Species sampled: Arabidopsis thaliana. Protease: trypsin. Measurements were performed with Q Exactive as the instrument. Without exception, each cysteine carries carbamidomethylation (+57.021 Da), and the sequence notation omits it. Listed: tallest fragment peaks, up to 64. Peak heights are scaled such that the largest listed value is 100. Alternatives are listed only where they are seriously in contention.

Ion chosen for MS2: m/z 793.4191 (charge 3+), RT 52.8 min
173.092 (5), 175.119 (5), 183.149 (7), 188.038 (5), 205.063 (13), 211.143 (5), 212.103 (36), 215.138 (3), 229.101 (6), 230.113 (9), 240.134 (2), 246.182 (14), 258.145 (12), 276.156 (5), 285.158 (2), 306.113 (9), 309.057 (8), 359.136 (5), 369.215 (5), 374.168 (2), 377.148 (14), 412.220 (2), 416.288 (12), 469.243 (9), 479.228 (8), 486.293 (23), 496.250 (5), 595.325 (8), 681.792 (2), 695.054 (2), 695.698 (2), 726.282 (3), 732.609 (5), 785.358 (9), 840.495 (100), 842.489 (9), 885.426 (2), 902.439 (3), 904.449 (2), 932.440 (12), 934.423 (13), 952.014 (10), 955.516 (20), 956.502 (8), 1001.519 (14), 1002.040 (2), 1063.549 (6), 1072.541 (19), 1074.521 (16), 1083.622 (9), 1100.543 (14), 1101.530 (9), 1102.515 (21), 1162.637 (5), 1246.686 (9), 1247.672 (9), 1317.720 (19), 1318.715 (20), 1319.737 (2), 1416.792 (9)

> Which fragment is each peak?
246.18: y2
416.29: y4
840.50: y9
955.52: y10
1083.62: y11
1246.69: y12
1317.72: y13
1416.79: y14
952.01: y19^2
173.09: b2
230.11: b3
377.15: b4
932.44: b19^2
212.10: b3-18
359.14: b4-18
412.22: b5-64
469.24: b6-64
205.06: GM(+15.99) internal
215.14: TL internal
306.11: TGM(+15.99) internal
374.17: GSQT internal
496.25: PGNGVA internal
1318.72: y13 isotope

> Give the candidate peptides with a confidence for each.
1. ATGM(+15.99)VGSQTLVAYKDPGNGVAVVK | near certain

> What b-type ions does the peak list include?
b2, b3, b4 and b19.